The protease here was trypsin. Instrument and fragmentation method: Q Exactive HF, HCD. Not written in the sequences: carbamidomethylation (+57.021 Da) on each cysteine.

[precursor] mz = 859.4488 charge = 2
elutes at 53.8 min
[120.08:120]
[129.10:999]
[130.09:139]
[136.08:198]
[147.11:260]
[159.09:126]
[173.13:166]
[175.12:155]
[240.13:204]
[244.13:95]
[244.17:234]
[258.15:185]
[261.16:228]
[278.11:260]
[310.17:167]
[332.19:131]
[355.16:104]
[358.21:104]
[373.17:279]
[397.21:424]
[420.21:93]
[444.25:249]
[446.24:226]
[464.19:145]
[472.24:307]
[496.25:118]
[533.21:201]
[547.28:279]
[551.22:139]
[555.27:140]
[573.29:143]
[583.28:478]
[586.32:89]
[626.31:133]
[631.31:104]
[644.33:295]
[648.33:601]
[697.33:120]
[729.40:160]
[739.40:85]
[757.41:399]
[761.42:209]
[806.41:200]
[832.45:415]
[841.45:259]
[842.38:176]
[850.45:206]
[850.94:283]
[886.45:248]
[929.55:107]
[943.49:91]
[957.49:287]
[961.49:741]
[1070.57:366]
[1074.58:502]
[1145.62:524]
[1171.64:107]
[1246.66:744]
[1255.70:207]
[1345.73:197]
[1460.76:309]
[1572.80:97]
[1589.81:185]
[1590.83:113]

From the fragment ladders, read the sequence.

Precursor m/z 859.4488, charge 2+, neutral mass 1716.883 Da.

y series, reading in from the C-terminus, initial value water plus a proton (19.018):
y1 147.11: +128.09 = K
y2 261.16: +114.05 = N
y3 332.19: +71.03 = A
y4 446.24: +114.05 = N
y5 547.28: +101.04 = T
y6 648.33: +101.05 = T
y7 761.42: +113.09 = L/I
y8 832.45: +71.03 = A
y9 961.49: +129.04 = E
y10 1074.58: +113.09 = L/I
y11 1145.62: +71.04 = A
y12 1246.66: +101.04 = T
y13 1345.73: +99.07 = V
y14 1460.76: +115.03 = D
y15 1589.81: +129.05 = E
Spacing between the final y ion and MH+: 128.08 = K

The b series is read from the N-terminus and starts from a proton (1.007):
b2 258.15: +257.14 = possibly E + K, or R + T
b3 373.17: +115.02 = D
b4 472.24: +99.07 = V
b5 573.29: +101.05 = T
b6 644.33: +71.04 = A
b7 757.41: +113.08 = L/I
b8 886.45: +129.04 = E
b9 957.49: +71.04 = A
b10 1070.57: +113.08 = L/I

The sequence assigned to this spectrum is KEDVTAIEAITTNANK, and its computed mass is 1716.889 Da. The ladders do not distinguish L from I.

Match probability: 0.99
Peaks accounted for:
129.10	y1-H2O
1246.66	y12
961.49	y9
648.33	y6
1145.62	y11
1074.58	y10
832.45	y8
757.41	b7
1070.57	b10
1460.76	y14
472.24	b4
644.33	b6
957.49	b9
850.94	parent-NH3 2+
547.28	y5
373.17	b3
147.11	y1
444.25	a4
886.45	b8
261.16	y2
446.24	y4
761.42	y7
850.45	parent-H2O 2+
240.13	b2-H2O
1345.73	y13
258.15	b2
1589.81	y15
573.29	b5
555.27	b5-H2O
130.09	y1-NH3
626.31	b6-H2O
332.19	y3
631.31	y6-NH3
355.16	b3-H2O
244.13	y2-NH3
943.49	y9-H2O
586.32	b11 2+
739.40	b7-H2O